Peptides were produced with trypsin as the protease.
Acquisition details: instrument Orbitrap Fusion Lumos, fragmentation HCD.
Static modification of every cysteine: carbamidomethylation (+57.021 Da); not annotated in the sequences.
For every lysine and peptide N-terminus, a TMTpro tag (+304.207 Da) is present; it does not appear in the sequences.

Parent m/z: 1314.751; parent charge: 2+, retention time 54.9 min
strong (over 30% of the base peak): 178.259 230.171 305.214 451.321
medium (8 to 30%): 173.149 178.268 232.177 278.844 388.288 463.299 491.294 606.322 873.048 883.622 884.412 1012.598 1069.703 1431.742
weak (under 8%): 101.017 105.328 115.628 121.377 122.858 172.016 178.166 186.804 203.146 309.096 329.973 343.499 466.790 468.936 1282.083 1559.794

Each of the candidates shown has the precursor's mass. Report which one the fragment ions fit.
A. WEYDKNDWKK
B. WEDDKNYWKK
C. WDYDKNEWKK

Answer: C

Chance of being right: 99%
What each peak is:
tag ion 305.214
y1 451.321
a1 463.299
b1 491.294
b2 606.322
y6++ 873.048
y2 883.622
b4 884.412
y3 1069.703
b7 1559.794